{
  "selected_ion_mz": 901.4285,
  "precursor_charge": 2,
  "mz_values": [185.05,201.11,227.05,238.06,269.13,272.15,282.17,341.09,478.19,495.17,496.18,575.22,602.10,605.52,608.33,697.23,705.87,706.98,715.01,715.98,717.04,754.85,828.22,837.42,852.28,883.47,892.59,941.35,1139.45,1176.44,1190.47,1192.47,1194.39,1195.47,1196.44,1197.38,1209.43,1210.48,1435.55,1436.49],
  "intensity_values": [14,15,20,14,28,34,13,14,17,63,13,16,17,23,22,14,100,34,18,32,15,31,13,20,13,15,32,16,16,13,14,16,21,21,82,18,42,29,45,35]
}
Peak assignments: no assignments
Shortlist: unknown

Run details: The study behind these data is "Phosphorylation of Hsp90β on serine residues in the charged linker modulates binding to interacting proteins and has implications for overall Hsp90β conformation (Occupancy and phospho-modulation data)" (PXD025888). This sample is of Homo sapiens origin. Spectra were acquired on Orbitrap Fusion. MS2 resolution: low (0.5 m/z tolerance).